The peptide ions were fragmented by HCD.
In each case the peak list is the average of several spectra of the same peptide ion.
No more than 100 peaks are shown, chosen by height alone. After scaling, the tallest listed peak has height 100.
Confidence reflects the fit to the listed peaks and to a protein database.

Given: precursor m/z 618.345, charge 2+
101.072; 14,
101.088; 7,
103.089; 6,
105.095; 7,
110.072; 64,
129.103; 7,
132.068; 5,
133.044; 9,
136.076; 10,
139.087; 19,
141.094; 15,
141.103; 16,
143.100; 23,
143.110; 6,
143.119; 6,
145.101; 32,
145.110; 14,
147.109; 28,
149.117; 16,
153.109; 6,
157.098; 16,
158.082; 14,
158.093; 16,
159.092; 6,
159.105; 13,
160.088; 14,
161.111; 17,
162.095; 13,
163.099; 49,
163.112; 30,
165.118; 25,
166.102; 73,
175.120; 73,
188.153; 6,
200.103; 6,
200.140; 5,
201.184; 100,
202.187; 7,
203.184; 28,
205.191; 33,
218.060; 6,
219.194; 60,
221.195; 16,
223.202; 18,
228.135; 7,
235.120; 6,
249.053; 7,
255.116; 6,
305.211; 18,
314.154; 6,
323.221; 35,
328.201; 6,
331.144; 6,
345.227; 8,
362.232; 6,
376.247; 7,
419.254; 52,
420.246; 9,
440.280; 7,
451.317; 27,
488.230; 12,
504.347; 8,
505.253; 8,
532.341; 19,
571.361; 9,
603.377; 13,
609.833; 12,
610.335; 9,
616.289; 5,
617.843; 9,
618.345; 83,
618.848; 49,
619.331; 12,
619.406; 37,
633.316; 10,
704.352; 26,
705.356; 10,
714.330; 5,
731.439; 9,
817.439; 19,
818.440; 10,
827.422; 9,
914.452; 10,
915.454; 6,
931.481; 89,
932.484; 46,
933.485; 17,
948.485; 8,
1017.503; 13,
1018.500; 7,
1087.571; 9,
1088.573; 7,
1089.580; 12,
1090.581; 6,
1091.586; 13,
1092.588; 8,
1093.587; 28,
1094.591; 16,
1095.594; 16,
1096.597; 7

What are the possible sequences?
- [+304.2054]-NLAQC[+57.0215]GIR (confidence 99%)

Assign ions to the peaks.
175.120: y1 +R, 345.227: y3 +GI, 505.253: y4 +C[+57.0215], 633.316: y5 +Q, 704.352: y6 +A, 817.439: y7 +L, 419.254: b1 +[+304.2054]-N, 532.341: b2 +L, 603.377: b3 +A, 731.439: b4 +Q, 948.485: b6 +C[+57.0215]G, 158.093: y1-NH3, 328.201: y3-NH3, 488.230: y4-NH3, 616.289: y5-NH3, 931.481: b6-NH3, 504.347: a2, 609.833: parent-NH3^2, 618.345: parent^2, 331.144: int(C[+57.0215]GI), 101.072: Imm-Q, 133.044: Imm-C(cam), 305.211: intact tag, 610.335: parent-NH3^2 M+1, 618.848: parent^2 M+1, 705.356: y6 M+1, 818.440: y7 M+1, 932.484: b6-NH3 M+1, 933.485: b6-NH3 M+2

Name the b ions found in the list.
b1, b2, b3, b4 and b6.